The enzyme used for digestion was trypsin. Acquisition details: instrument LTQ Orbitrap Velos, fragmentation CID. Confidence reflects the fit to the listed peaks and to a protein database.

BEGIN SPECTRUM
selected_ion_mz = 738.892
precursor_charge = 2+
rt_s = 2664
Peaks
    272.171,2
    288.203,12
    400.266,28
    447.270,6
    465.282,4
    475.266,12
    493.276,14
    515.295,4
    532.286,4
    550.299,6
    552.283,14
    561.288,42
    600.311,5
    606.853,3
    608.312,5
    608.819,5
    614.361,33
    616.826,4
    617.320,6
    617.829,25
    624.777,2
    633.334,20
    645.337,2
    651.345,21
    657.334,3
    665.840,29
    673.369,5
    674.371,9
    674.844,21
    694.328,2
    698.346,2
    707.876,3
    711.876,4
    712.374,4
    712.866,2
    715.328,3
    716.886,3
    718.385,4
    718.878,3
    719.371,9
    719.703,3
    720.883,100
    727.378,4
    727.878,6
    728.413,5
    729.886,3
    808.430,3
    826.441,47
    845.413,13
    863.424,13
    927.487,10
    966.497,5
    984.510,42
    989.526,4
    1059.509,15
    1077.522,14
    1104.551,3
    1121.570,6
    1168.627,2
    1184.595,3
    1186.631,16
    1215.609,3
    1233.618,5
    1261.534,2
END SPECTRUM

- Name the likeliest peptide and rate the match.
  1) Q[+0.9840]ILHGTPDVDRPK | firm

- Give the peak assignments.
  y3 = 400.266, a4 = 465.282, b4-18 = 475.266, b4 = 493.276, y4 = 515.295, b5-18 = 532.286, b5 = 550.299, y10-18(2+) = 552.283, y10(2+) = 561.288, b11-18(2+) = 608.312, y11-18(2+) = 608.819, y5 = 614.361, b11(2+) = 617.320, y11(2+) = 617.829, b6-18 = 633.334, b6 = 651.345, b12-17(2+) = 657.334, b12(2+) = 665.840, y12(2+) = 674.371, precursor-18(2+) = 729.886, y7-18 = 808.430, y7 = 826.441, b8-18 = 845.413, b8 = 863.424, y8 = 927.487, y9-18 = 966.497, y9 = 984.510, b10-18 = 1059.509, b10 = 1077.522, y10-17 = 1104.551, y10 = 1121.570, b11-18 = 1215.609, b11 = 1233.618

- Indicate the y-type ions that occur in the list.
  y3, y4, y5, y7, y8, y9, y10, y11 and y12.

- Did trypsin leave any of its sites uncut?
  Zero.

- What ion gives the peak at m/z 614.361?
  At m/z 614.361: y5, corresponding to the last 5 residues (VDRPK), charge 1+.

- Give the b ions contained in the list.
  b4, b5, b6, b8, b10, b11 and b12.